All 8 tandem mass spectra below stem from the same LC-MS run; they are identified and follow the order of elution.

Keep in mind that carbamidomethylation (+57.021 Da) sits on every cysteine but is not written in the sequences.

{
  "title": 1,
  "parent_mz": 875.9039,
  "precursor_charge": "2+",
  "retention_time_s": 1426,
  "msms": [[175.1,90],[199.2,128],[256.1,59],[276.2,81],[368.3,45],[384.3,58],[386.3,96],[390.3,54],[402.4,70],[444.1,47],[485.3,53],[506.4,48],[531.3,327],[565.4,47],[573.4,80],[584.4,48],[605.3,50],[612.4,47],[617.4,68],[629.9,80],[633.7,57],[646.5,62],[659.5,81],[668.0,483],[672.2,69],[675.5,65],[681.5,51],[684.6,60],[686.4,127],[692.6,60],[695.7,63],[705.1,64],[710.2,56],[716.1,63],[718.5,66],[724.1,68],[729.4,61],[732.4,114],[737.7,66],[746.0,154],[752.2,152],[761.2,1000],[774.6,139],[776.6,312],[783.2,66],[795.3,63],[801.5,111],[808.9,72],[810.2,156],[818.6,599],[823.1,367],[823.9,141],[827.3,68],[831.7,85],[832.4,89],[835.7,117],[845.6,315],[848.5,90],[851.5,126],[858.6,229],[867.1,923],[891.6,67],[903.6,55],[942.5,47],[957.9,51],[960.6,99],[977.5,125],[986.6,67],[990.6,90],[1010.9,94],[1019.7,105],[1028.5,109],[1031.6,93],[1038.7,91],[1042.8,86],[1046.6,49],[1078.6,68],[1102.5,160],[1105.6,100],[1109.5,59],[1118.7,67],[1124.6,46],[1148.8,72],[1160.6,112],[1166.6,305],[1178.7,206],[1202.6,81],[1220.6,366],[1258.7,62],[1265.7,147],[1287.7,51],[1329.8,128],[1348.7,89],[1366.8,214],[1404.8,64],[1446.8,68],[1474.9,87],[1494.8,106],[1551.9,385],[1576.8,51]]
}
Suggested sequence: DDADRFAGEKDENLR (very strong, 99%)
Modified residues: none | Bond coverage: 13 of 14 | Stretches of unproven order: A3-D4
Peak identities: 175.1 = y1 +R, 402.4 = y3 +NL, 531.3 = y4 +E, 646.5 = y5 +D, 774.6 = y6 +K, 903.6 = y7 +E, 960.6 = y8 +G, 1031.6 = y9 +A, 1178.7 = y10 +F, 668.0 = y11^2+ +R, 761.2 = y13^2+ +AD, 818.6 = y14^2+ +D, 573.4 = b5, 848.5 = b8 +FAG, 977.5 = b9 +E, 1105.6 = b10 +K, 1220.6 = b11 +D, 732.4 = b13^2+ +EN, 1576.8 = b14 +L, 384.3 = y3-18, 942.5 = y8-18, 1160.6 = y10-18, 752.2 = y13-18^2+, 1202.6 = b11-18, 1446.8 = b13-17, 867.1 = p-18^2+

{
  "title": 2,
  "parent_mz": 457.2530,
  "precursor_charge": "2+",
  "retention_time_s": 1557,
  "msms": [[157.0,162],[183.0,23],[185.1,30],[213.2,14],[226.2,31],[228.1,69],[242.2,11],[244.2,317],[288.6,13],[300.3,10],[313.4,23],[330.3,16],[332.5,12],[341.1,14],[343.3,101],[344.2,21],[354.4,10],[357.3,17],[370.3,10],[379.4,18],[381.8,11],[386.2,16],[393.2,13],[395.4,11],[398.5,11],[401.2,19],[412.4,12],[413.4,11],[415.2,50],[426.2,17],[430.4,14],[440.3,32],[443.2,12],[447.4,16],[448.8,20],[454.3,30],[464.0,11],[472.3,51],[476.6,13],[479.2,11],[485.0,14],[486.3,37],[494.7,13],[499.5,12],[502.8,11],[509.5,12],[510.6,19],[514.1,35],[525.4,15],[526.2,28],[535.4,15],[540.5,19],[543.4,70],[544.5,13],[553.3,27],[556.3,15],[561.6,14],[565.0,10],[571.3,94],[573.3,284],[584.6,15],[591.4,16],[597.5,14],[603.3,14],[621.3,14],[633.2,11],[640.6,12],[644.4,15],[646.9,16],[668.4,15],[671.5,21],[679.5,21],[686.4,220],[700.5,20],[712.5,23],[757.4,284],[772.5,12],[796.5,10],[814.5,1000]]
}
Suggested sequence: VGAIDDVPK (very strong, 99%)
Modified residues: none | Bond coverage: 6 of 8 | Stretches of unproven order: P8-K9
Peak identities: 244.2 = y2 +PK, 343.3 = y3 +V, 573.3 = y5 +DD, 686.4 = y6 +I, 757.4 = y7 +A, 814.5 = y8 +G, 157.0 = b2 +VG, 228.1 = b3 +A, 571.3 = b6 +IDD, 226.2 = y2-18, 440.3 = y4-18, 553.3 = b6-18, 543.4 = a6

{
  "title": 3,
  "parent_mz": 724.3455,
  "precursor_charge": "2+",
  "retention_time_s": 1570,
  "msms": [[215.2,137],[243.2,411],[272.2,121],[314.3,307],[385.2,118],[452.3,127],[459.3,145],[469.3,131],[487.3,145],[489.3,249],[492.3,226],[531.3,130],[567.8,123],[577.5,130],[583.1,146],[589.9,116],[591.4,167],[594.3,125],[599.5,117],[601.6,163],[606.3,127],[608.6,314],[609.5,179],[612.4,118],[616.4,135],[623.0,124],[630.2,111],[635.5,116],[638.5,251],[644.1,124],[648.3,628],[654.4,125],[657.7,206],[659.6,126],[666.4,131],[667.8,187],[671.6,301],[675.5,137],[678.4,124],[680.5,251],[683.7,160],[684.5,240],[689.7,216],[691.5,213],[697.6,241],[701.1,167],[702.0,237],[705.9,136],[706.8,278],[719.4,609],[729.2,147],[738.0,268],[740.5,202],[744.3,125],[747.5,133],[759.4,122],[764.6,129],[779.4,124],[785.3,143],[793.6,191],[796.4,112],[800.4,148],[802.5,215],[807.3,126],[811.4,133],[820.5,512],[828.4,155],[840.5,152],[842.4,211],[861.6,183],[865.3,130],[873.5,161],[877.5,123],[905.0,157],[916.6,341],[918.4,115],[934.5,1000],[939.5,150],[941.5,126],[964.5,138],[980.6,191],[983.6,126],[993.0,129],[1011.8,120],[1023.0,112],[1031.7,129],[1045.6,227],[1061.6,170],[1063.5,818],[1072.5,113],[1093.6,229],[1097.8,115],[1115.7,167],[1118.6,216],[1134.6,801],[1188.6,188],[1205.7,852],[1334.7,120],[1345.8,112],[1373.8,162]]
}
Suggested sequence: LEAAENTAGVEGMR (very strong, 99%)
Modified residues: none | Bond coverage: 10 of 13 | Stretches of unproven order: E11-R14
Peak identities: 492.3 = y4, 591.4 = y5 +V, 648.3 = y6 +G, 719.4 = y7 +A, 820.5 = y8 +T, 934.5 = y9 +N, 1063.5 = y10 +E, 1134.6 = y11 +A, 567.8 = y11^2+, 1205.7 = y12 +A, 1334.7 = y13 +E, 667.8 = y13^2+, 243.2 = b2 +LE, 314.3 = b3 +A, 385.2 = b4 +A, 800.4 = b8, 1045.6 = y10-18, 1188.6 = y12-17, 939.5 = b10-17, 215.2 = a2

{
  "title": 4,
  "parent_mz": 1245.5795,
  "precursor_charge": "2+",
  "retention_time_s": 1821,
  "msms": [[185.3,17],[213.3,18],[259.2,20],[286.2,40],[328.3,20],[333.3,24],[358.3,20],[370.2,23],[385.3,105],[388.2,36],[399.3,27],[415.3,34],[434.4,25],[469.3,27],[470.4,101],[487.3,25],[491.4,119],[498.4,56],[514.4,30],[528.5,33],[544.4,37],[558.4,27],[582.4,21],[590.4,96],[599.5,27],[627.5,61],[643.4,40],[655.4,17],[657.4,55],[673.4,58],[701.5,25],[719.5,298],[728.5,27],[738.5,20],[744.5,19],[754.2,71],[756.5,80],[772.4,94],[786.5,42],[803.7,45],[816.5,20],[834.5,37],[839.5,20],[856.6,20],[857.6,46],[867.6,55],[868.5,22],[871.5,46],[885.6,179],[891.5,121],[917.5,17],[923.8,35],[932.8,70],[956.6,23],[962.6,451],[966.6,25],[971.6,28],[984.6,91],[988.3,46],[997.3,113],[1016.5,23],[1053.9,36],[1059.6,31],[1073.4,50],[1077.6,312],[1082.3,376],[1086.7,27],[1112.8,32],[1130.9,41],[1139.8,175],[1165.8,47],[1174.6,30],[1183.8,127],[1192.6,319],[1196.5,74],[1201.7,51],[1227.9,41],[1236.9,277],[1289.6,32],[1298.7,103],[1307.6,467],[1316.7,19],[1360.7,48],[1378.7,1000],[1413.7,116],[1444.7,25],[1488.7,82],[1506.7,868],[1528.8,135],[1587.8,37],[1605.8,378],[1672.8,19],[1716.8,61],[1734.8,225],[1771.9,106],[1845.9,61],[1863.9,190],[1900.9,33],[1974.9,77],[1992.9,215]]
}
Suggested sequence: VLDGIEEEVKADDDAGDEVGTTGR (very strong, 99%)
Modified residues: none | Bond coverage: 20 of 23 | Stretches of unproven order: V1-L2, T22-R24
Peak identities: 333.3 = y3 +TGR, 434.4 = y4 +T, 491.4 = y5 +G, 590.4 = y6 +V, 719.5 = y7 +E, 834.5 = y8 +D, 891.5 = y9 +G, 962.6 = y10 +A, 1077.6 = y11 +D, 1192.6 = y12 +D, 1307.6 = y13 +D, 1378.7 = y14 +A, 1506.7 = y15 +K, 1605.8 = y16 +V, 803.7 = y16^2+, 1734.8 = y17 +E, 1863.9 = y18 +E, 1992.9 = y19 +E, 997.3 = y19^2+, 1082.3 = y21^2+ +GI, 1139.8 = y22^2+ +D, 213.3 = b2 +VL, 328.3 = b3 +D, 385.3 = b4 +G, 498.4 = b5 +I, 627.5 = b6 +E, 756.5 = b7 +E, 885.6 = b8 +E, 984.6 = b9 +V, 1112.8 = b10 +K, 1183.8 = b11 +A, 1298.7 = b12 +D, 1413.7 = b13 +D, 1528.8 = b14 +D, 1771.9 = b17 +AGD, 1900.9 = b18 +E, 701.5 = y7-18, 816.5 = y8-18, 1059.6 = y11-18, 1174.6 = y12-18, 1289.6 = y13-18, 1360.7 = y14-18, 1488.7 = y15-18, 1587.8 = y16-18, 1716.8 = y17-18, 1845.9 = y18-18, 1974.9 = y19-18, 738.5 = b7-18, 867.6 = b8-18, 966.6 = b9-18, 1165.8 = b11-18, 185.3 = a2, 470.4 = a5, 599.5 = a6, 728.5 = a7, 857.6 = a8, 956.6 = a9, 1236.9 = p-18^2+, 868.5 = b8-18 isotope

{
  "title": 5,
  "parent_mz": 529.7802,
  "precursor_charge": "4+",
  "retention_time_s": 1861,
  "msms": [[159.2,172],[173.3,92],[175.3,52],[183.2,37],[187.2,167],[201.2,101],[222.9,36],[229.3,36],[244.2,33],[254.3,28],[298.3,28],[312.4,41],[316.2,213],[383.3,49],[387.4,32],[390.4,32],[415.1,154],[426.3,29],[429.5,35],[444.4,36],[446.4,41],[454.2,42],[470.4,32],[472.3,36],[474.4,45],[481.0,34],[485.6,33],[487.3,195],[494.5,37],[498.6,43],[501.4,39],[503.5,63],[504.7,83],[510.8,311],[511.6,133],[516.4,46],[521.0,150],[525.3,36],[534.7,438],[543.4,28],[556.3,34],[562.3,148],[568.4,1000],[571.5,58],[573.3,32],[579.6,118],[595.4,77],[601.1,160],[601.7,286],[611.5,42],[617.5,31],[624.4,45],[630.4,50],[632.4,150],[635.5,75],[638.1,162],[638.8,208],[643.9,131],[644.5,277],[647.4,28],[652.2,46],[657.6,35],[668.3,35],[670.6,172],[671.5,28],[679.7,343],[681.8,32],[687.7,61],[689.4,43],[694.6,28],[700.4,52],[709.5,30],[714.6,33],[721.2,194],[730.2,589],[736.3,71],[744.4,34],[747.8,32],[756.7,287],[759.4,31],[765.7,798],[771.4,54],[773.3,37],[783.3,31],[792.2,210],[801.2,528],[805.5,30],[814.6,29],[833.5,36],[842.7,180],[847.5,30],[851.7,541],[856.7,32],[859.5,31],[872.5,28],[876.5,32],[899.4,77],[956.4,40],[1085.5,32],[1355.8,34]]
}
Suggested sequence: DAEVTAATAETLDRVEIRR (very strong, 99%)
Modified residues: none | Bond coverage: 12 of 18 | Stretches of unproven order: D1-A2, T11-V15, I17-R18
Peak identities: 175.3 = y1 +R, 444.4 = y3 +IR, 573.3 = y4 +E, 579.6 = y9^2+, 643.9 = y10^2+ +E, 679.7 = y11^2+ +A, 730.2 = y12^2+ +T, 487.3 = y12^3+, 765.7 = y13^2+ +A, 510.8 = y13^3+, 801.2 = y14^2+ +A, 534.7 = y14^3+, 851.7 = y15^2+ +T, 568.4 = y15^3+, 601.1 = y16^3+ +V, 187.2 = b2 +DA, 316.2 = b3 +E, 516.4 = b5 +VT, 759.4 = b8 +AAT, 670.6 = y11-18^2+, 721.2 = y12-18^2+, 756.7 = y13-18^2+, 792.2 = y14-18^2+, 842.7 = y15-18^2+, 298.3 = b3-18, 159.2 = a2, 415.1 = b4 or y6^2+

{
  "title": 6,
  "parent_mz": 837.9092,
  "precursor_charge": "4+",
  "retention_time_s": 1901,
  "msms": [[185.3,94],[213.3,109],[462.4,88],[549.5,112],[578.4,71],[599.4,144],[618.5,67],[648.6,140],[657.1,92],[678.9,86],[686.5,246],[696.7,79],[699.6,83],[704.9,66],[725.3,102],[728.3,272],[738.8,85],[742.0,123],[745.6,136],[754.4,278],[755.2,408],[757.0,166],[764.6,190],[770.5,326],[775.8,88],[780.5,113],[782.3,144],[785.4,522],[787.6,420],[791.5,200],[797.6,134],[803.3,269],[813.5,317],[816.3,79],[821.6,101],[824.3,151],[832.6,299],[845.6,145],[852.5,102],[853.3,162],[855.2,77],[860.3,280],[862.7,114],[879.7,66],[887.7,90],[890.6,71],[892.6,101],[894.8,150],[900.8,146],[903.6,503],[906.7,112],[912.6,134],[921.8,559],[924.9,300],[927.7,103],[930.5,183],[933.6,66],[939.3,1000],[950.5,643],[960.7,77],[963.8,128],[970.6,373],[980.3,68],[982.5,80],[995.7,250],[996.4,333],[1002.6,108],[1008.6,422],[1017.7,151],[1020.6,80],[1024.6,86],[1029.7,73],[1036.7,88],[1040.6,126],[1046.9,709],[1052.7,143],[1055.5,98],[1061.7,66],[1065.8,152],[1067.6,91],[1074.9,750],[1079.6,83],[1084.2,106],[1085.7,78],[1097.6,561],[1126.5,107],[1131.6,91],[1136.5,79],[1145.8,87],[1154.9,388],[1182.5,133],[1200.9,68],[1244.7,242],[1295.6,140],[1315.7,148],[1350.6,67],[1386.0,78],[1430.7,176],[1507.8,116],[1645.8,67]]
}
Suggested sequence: VLLDHADELERTDPVSKDAFFYTSHESAR (very strong, 99%)
Modified residues: none | Bond coverage: 19 of 28 | Stretches of unproven order: L3-H5, E8-E10, T12-D13, S16-K17, E26-R29
Peak identities: 462.4 = y4, 599.4 = y5 +H, 686.5 = y6 +S, 787.6 = y7 +T, 950.5 = y8 +Y, 1097.6 = y9 +F, 1244.7 = y10 +F, 1315.7 = y11 +A, 1430.7 = y12 +D, 1645.8 = y14 +SK, 921.8 = y16^2+ +PV, 1029.7 = y18^2+ +TD, 738.8 = y19^3+ +R, 862.7 = y22^3+ +ELE, 1350.6 = y23^2+ +D, 924.9 = y24^3+ +A, 1084.2 = y28^3+, 213.3 = b2 +VL, 578.4 = b5 +LDH, 764.6 = b7 +AD, 1507.8 = b13, 754.4 = b13^2+, 803.3 = b14^2+ +P, 852.5 = b15^2+ +V, 1017.7 = b18^2+ +SKD, 933.6 = y8-17, 1079.6 = y9-18, 1020.6 = y18-18^2+, 185.3 = a2, 549.5 = y9^2+ or y14^3+, 1008.6 = y26^3+ or b18-18^2+

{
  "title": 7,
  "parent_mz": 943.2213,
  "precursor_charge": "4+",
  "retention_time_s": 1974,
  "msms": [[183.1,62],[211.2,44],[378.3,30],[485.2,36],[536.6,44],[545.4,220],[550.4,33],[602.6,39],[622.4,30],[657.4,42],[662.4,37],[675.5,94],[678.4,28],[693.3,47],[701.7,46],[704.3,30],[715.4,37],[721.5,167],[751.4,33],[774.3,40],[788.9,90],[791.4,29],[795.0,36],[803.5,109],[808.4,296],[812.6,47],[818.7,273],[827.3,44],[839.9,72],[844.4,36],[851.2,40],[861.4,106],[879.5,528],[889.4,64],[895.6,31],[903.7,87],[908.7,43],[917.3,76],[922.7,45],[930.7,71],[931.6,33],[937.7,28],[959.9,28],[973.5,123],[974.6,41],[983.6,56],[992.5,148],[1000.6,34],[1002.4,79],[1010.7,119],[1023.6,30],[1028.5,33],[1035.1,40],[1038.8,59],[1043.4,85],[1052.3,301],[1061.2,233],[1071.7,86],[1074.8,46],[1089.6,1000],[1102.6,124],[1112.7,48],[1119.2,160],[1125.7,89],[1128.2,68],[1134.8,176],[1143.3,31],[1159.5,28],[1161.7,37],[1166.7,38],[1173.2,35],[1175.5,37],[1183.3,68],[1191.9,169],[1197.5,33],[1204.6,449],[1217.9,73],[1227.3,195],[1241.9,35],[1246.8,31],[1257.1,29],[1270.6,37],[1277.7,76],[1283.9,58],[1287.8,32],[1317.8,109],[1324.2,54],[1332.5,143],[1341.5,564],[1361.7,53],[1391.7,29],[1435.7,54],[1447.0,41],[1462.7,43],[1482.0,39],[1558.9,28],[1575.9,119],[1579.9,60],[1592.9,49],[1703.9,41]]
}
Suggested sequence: AKTSTSVQGLEGSDTLKGTSATFNALDPIASGNTASGSK (very strong, 99%)
Modified residues: none | Bond coverage: 22 of 38 | Stretches of unproven order: A1-V7, G9-L10, G12-S13, G18-A21, G32-N33, T34-A35, S36-K39
Peak identities: 378.3 = y4, 550.4 = y6 +TA, 721.5 = y8 +GN, 808.4 = y9 +S, 879.5 = y10 +A, 992.5 = y11 +I, 1089.6 = y12 +P, 545.4 = y12^2+, 1204.6 = y13 +D, 1317.8 = y14 +L, 675.5 = b7, 803.5 = b8 +Q, 973.5 = b10 +GL, 1102.6 = b11 +E, 1246.8 = b13 +GS, 1361.7 = b14 +D, 1462.7 = b15 +T, 1575.9 = b16 +L, 1703.9 = b17 +K, 1010.7 = b21^2+, 1061.2 = b22^2+ +T, 1134.8 = b23^2+ +F, 1191.9 = b24^2+ +N, 1227.3 = b25^2+ +A, 818.7 = b25^3+, 1283.9 = b26^2+ +L, 1341.5 = b27^2+ +D, 1482.0 = b30^2+ +PIA, 791.4 = y9-17, 861.4 = y10-18, 1071.7 = y12-18, 183.1 = b2-17, 657.4 = b7-18, 1052.3 = b22-18^2+, 1332.5 = b27-18^2+, 1125.7 = b23-18^2+ or b35-18^3+

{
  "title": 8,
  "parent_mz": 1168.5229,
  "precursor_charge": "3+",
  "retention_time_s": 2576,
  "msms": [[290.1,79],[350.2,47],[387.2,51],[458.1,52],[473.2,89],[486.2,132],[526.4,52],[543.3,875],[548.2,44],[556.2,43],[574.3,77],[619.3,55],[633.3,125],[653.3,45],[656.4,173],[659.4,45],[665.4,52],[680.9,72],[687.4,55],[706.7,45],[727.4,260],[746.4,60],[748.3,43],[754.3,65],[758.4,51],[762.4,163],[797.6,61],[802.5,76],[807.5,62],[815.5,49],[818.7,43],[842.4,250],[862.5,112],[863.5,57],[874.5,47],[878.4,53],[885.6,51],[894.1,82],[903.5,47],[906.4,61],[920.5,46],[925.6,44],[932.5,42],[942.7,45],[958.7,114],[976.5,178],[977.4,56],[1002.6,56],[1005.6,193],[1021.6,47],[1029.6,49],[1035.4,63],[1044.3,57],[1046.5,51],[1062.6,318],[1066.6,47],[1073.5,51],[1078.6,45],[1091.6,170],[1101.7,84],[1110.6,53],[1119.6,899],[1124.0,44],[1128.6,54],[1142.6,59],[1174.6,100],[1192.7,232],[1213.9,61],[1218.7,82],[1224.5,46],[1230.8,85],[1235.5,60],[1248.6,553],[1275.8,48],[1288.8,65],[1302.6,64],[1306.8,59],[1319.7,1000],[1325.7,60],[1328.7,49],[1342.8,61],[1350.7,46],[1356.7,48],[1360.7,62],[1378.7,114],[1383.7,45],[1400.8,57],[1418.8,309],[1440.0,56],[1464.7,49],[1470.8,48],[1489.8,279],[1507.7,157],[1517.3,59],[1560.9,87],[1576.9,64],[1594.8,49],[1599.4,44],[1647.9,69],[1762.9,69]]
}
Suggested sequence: CEPVFETLDTWESFDSAAVAEGGYDALPEAAR (very strong, 99%)
Modified residues: only the fixed ones | Bond coverage: 25 of 31 | Stretches of unproven order: C1-E2, T7-L8, P28-R32
Peak identities: 543.3 = y5, 656.4 = y6 +L, 727.4 = y7 +A, 842.4 = y8 +D, 1005.6 = y9 +Y, 1062.6 = y10 +G, 1119.6 = y11 +G, 1248.6 = y12 +E, 1319.7 = y13 +A, 1418.8 = y14 +V, 1489.8 = y15 +A, 1560.9 = y16 +A, 1647.9 = y17 +S, 1762.9 = y18 +D, 290.1 = b2 +CE, 387.2 = b3 +P, 486.2 = b4 +V, 633.3 = b5 +F, 762.4 = b6 +E, 976.5 = b8 +TL, 1091.6 = b9 +D, 1192.7 = b10 +T, 1378.7 = b11 +W, 1507.7 = b12 +E, 1594.8 = b13 +S, 1128.6 = b20^2+, 526.4 = y5-17, 1302.6 = y13-17, 1400.8 = y14-18, 1073.5 = b9-18, 1174.6 = b10-18, 1360.7 = b11-18, 977.4 = b8 isotope

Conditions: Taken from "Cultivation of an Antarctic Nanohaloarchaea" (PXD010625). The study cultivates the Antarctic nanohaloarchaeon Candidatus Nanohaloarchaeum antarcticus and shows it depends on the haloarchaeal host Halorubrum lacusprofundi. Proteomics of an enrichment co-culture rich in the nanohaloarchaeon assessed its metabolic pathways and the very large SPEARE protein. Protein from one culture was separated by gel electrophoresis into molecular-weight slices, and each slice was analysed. Sample details: run type: fraction series; organism: Candidatus Nanohaloarchaeum antarcticus with Halorubrum lacusprofundi (enrichment co-culture); material: cells (whole cell protein extract); extract: SDS-PAGE gel slice, in-gel trypsin digest; fraction: gel slice 52-95 kDa. Protease: trypsin. Which instrument? Orbitrap Fusion Lumos. Expect fragment mass errors of up to 0.5 m/z.